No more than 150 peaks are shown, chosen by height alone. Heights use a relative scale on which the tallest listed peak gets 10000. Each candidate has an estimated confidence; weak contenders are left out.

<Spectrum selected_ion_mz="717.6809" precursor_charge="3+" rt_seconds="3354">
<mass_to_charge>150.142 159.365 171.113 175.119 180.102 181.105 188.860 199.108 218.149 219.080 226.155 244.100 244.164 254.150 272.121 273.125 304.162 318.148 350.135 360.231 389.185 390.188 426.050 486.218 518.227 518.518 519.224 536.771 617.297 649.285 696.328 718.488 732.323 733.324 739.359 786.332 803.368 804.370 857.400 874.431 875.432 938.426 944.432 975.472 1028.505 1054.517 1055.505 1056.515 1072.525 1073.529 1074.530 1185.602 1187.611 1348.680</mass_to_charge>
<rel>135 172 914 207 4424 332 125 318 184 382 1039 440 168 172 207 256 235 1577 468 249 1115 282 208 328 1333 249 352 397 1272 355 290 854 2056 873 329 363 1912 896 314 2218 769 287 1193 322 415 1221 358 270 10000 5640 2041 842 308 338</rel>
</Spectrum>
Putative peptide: [+57.0215]-LM[+15.9949]AEVDAYIPTPERDTEK, probability 90%
Modified residues: carbamidomethylation on the N-terminus and oxidation on M2
Elemental formula: C92H147N23O34S
Monoisotopic mass: 2150.0202 Da
Matched intensity: 83%
Cleavages seen: 11 of 17
Protein: Elongation factor Tu (tuf, P56003)
Observed mass: 2150.021 Da
Annotated peaks: 171.113 b1 | 180.102 y3-H2O^2+ | 199.108 int. PT | 219.080 int. M[+15.9949]A | 254.150 b2-CH4SO | 318.148 b2 | 350.135 int. DAY | 389.185 b3 | 390.188 b3 iso1 | 518.227 b4 | 536.771 y9^2+ | 617.297 b5 | 696.328 int. PTPERD | 732.323 b6 | 733.324 b6 iso1 | 739.359 b7-CH4SO | 803.368 b7 | 804.370 b7 iso1 | 857.400 y7-NH3 | 874.431 y7 | 875.432 y7 iso1 | 975.472 y8 | 1054.517 y9-H2O | 1055.505 y9-NH3 | 1056.515 y9-NH3 iso1 | 1072.525 y9 | 1073.529 y9 iso1 | 1074.530 y9 iso2 | 1185.602 y10 | 1348.680 y11

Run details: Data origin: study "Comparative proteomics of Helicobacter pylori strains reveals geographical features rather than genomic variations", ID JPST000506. Sample conditions: organism: Helicobacter pylori. The digestion used trypsin.